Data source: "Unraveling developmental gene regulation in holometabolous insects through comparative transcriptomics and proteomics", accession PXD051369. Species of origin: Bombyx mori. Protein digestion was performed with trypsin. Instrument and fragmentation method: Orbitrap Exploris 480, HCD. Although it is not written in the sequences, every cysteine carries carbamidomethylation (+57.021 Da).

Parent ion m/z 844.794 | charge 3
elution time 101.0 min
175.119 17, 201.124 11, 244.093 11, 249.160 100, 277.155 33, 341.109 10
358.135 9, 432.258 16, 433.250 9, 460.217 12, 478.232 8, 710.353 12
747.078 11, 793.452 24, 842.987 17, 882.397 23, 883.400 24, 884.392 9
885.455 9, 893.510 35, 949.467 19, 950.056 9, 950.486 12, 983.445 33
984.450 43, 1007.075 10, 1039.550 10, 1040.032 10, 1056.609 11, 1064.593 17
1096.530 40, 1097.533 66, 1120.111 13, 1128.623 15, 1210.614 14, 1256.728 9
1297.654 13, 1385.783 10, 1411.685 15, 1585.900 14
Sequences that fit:
  YIQDNLTVTVESLGRPSLINTAK, probability 90%
Formula: C111H186N30O37
Calculated monoisotopic mass: 2531.3595 Da
Bond coverage: 10 of 22
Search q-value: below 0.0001
Protein: T-complex protein 1 subunit alpha (101742382, A0A8R2AFN9)
Protein's organism: Bombyx mori
Precursor neutral mass: 2531.360 Da
Order not fixed by the main ion series: Y1-I2, T9-V10, S12-L13, G14-K23
Assignments: 201.124 y2-NH3 | 244.093 int QD | 249.160 a2 | 277.155 b2 | 358.135 int QDN | 793.452 y15 2+ | 842.987 y16 2+ | 885.455 b16-NH3 2+ | 893.510 y17 2+ | 950.056 y18 2+ | 1007.075 y19 2+ | 1056.609 y10 | 1064.593 y20 2+ | 1120.111 y21-NH3 2+ | 1128.623 y21 2+ | 1256.728 y12 | 1385.783 y13 | 1585.900 y15
Likely also present: LYNSILTGDYDSAVR/2 at m/z 843.92, with 175.119 y1 | 432.258 y4 | 478.232 b4 | 710.353 y6 | 882.397 y8 | 983.445 y9 | 1096.530 y10